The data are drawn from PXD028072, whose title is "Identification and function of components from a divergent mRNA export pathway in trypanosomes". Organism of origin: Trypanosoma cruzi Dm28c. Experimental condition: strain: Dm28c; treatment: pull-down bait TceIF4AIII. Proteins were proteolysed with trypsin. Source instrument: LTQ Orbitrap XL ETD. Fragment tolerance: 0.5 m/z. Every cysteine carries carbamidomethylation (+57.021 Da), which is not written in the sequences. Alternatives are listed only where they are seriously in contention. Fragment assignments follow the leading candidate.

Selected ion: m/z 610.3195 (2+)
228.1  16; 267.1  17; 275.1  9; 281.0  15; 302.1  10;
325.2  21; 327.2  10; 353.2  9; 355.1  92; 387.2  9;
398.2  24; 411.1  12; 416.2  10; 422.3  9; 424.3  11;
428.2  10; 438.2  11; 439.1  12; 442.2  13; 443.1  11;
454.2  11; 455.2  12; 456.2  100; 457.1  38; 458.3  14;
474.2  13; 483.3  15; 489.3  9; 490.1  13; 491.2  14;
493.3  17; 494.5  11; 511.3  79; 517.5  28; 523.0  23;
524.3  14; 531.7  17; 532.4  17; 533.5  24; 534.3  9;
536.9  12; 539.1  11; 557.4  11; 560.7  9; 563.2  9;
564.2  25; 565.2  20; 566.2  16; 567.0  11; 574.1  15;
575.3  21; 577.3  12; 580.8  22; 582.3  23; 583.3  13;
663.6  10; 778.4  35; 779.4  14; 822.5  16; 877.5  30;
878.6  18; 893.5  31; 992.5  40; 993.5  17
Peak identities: 275.1 [y3] | 325.2 [b3-H2O] | 422.3 [y4] | 424.3 [b4-H2O] | 442.2 [b4] | 493.3 [y5] | 557.4 [b5] | 663.6 [y7] | 778.4 [y8] | 779.4 [y8 isotope] | 877.5 [y9] | 878.6 [y9 isotope]
Plausible peptides:
1) (+27.99)-EGKVDAVAFGAK: 0.85
PTMs: formylation on the N-terminus
Elemental formula: C54H86N14O18
Error: -0.0 ppm
Share of listed intensity explained: 16%
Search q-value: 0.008
Source protein: Prostaglandin F2alpha synthase (TCDM_00059, V5BT91)
Organism: Trypanosoma cruzi
Residues the ladder does not order: E1-K3, A6-V7, G10-K12